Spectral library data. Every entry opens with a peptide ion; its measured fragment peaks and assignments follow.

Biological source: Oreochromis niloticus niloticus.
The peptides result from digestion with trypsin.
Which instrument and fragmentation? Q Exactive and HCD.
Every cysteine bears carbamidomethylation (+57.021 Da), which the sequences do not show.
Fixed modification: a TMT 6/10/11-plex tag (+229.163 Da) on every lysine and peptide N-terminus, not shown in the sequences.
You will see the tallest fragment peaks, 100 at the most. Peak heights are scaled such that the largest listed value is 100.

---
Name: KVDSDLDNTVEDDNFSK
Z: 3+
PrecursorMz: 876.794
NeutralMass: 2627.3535
masses: [103.82, 105.54, 107.91, 110.07, 138.06, 139.09, 146.05, 161.21, 201.12, 204.09, 230.17, 248.18, 254.94, 265.28, 269.08, 283.13, 301.14, 324.84, 376.28, 391.17, 401.27, 420.07, 463.31, 498.04, 501.79, 502.30, 534.10, 572.98, 573.86, 587.43, 610.38, 616.35, 673.37, 695.86, 701.88, 709.90, 710.39, 714.89, 715.39, 723.90, 773.43, 839.44, 871.12, 954.47, 1065.52, 1083.52, 1182.58, 1183.57, 1229.11, 1231.69, 1277.61, 1336.65, 1555.81, 2024.52]
heights: [6.33, 7.04, 7.72, 14.38, 8.24, 10.99, 7.76, 7.23, 14.16, 10.63, 81.70, 29.89, 7.06, 8.59, 7.25, 35.92, 14.67, 7.26, 32.33, 10.73, 76.70, 9.14, 47.74, 8.43, 12.25, 100.00, 7.49, 7.26, 8.15, 8.31, 31.24, 80.61, 45.27, 10.02, 36.19, 9.94, 11.75, 39.46, 40.77, 83.12, 13.24, 15.83, 12.97, 48.34, 10.08, 53.31, 10.01, 10.61, 10.11, 12.93, 10.16, 8.76, 9.42, 10.51]
assignment: [null, null, null, null, null, null, null, null, "int(TV)", null, "tag ion", null, null, null, null, null, null, null, "y1", null, "b3++", null, "y2", null, null, "b5++", null, null, null, "b1", "y3", "b7++", "b8++", null, null, null, null, "b9-H2O++", "b9-NH3++", "b9++", "b10++", "y5", "precursor-NH3+++", "y6", "y7-H2O", "y7", "y8", null, null, "b7", null, null, null, null]
Match confidence: confident, 99%

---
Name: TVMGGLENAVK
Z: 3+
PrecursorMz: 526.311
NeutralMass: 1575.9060
masses: [101.07, 102.06, 104.05, 110.07, 113.07, 120.08, 136.08, 141.07, 143.12, 146.06, 158.09, 159.09, 171.11, 173.15, 175.12, 175.16, 181.06, 186.09, 188.07, 188.16, 198.09, 199.07, 200.14, 215.14, 223.11, 226.08, 228.13, 230.17, 240.13, 243.13, 244.09, 248.18, 252.10, 281.17, 287.19, 288.13, 297.12, 300.19, 303.15, 303.22, 309.68, 313.69, 315.13, 331.22, 331.25, 338.19, 351.17, 357.18, 359.25, 369.18, 375.27, 376.28, 386.26, 387.20, 394.73, 402.29, 412.28, 423.26, 430.29, 443.28, 465.81, 474.34, 475.35, 479.80, 490.30, 501.32, 505.30, 505.64, 515.34, 528.31, 529.34, 533.33, 546.38, 551.79, 556.37, 561.33, 564.86, 614.39, 618.35, 643.40, 647.38, 660.43, 664.42, 664.92, 671.39, 674.37, 675.37, 679.39, 749.44, 754.43, 760.46, 771.46, 772.44, 787.45, 788.46, 800.44, 889.50, 917.50, 1031.54, 1102.58]
heights: [3.82, 32.32, 7.38, 12.73, 2.16, 4.97, 1.82, 3.75, 8.11, 2.74, 9.89, 9.20, 4.03, 3.07, 2.85, 1.52, 2.08, 7.11, 7.69, 1.34, 1.23, 1.85, 1.78, 1.89, 1.38, 11.73, 1.53, 26.95, 3.05, 4.76, 6.56, 2.90, 6.05, 2.34, 1.23, 1.89, 2.89, 1.42, 1.90, 2.08, 6.32, 1.47, 2.83, 10.58, 1.76, 4.79, 7.48, 1.81, 1.58, 2.17, 3.96, 100.00, 1.84, 2.22, 1.81, 3.49, 1.45, 3.87, 20.61, 4.55, 1.37, 2.08, 64.01, 6.49, 2.91, 1.79, 1.98, 14.77, 1.44, 2.22, 7.65, 2.01, 17.90, 7.43, 1.81, 13.57, 9.50, 1.47, 15.19, 5.10, 6.45, 15.42, 2.50, 2.81, 1.21, 3.82, 85.60, 1.88, 2.07, 1.92, 12.44, 1.77, 4.49, 1.39, 32.20, 1.50, 2.22, 17.71, 3.93, 1.39]
assignment: [null, "imm. E", "imm. M", null, null, null, null, null, "int(GL-CO)", null, "int(NA-CO)", null, "int(GL)", null, null, null, null, "int(NA)", null, null, null, null, null, "int(LE-CO)", null, "int(EN-H2O)", "int(GGL)", "tag ion", null, "int(LE)", "int(EN)", null, null, null, null, null, "int(ENA-H2O)", null, null, "a1", null, null, "int(ENA)", "b1", null, null, null, "int(LEN)", "y1-NH3", null, null, "y1", null, null, null, "a2", "b2-H2O", null, "b2", null, null, null, "y2", null, null, null, null, null, null, null, null, "a3", "y3", null, null, "b3", null, null, "b4", "y4-NH3", "a5", "y4", null, null, null, null, "b5", null, null, null, "a6", "y5-H2O", "y5-NH3", null, "b6", null, "a7", "b7", "b8", "b9"]
Match confidence: confident, 99%

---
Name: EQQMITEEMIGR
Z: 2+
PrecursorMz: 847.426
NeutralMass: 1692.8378
masses: [100.76, 101.07, 102.06, 104.05, 106.34, 110.07, 112.09, 113.81, 115.09, 116.07, 120.08, 124.64, 133.04, 136.08, 138.06, 147.08, 152.13, 155.67, 157.11, 158.09, 167.08, 174.31, 175.12, 176.16, 186.15, 188.16, 202.07, 202.20, 213.16, 213.99, 215.11, 226.12, 230.17, 232.14, 242.15, 247.95, 248.18, 252.30, 255.34, 277.22, 278.12, 317.20, 331.22, 333.22, 359.21, 361.21, 376.28, 378.28, 430.23, 430.29, 433.30, 476.27, 487.27, 488.25, 528.49, 529.36, 530.36, 586.38, 587.34, 609.80, 615.33, 700.46, 718.37, 746.37, 830.46, 838.91, 859.45, 889.24, 947.52, 960.50, 974.63, 1069.42, 1079.52, 1089.54, 1218.59, 1335.63, 1521.71, 1535.73, 1536.73, 1538.72, 1540.72]
heights: [3.84, 3.86, 4.98, 4.58, 3.68, 23.43, 4.31, 3.48, 4.14, 3.29, 3.91, 3.34, 3.52, 15.40, 3.59, 4.85, 3.07, 3.25, 3.98, 7.88, 3.82, 4.00, 30.06, 4.26, 6.07, 5.84, 3.65, 4.04, 3.29, 3.09, 3.90, 3.85, 100.00, 5.17, 4.31, 4.18, 23.20, 3.56, 3.92, 4.27, 12.17, 6.50, 18.76, 4.64, 24.65, 17.54, 28.61, 4.05, 4.42, 12.46, 4.48, 16.93, 4.48, 5.81, 4.31, 6.93, 13.72, 12.97, 4.17, 3.70, 16.83, 20.10, 5.51, 14.96, 3.91, 4.71, 14.81, 3.63, 4.21, 4.22, 4.29, 4.25, 6.51, 4.35, 12.52, 4.68, 5.29, 4.76, 6.84, 19.98, 14.61]
assignment: [null, "imm. Q", "imm. E", "imm. M", null, null, "imm. R-NH3", null, null, null, null, null, null, null, null, null, null, null, "y1-H2O", "y1-NH3", null, null, "y1", null, null, null, null, null, null, null, "y2-NH3", null, "tag ion", "y2", null, null, null, null, null, null, null, null, "a1", null, "b1", null, null, null, null, null, null, "y4", "b2", null, null, null, null, null, "a3", null, "b3", null, "a4", "b4", null, "precursor-NH3++", "b5", null, null, "b6", null, null, "y9", "b7", "b8", "y11", null, null, null, null, null]
Match confidence: confident, 99%